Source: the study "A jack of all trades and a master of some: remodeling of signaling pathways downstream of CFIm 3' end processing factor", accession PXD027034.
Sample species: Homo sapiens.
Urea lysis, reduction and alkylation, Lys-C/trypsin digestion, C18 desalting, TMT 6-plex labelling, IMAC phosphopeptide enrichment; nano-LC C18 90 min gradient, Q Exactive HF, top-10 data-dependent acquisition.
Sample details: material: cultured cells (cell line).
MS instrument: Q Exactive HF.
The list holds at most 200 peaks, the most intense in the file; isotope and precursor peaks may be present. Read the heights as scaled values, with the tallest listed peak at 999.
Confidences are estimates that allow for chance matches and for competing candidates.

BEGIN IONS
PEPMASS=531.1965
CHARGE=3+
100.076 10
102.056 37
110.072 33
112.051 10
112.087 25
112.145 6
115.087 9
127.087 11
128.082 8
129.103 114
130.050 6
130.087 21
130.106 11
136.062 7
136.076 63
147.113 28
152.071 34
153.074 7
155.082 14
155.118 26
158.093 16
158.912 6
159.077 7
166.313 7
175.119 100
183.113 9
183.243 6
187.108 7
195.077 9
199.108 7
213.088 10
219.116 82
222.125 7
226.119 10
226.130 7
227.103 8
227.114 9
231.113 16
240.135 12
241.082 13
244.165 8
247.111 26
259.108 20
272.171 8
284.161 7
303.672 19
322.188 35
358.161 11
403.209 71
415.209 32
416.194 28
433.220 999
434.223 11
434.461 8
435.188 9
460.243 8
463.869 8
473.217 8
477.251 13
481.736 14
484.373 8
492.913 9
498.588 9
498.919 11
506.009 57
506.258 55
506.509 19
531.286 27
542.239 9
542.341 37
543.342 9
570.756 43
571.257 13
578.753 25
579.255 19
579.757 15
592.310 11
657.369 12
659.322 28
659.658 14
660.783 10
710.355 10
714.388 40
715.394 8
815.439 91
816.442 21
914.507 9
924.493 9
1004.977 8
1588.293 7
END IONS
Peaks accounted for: no assignments
Proposed sequence: unassigned
Neutral mass: 1590.568 Da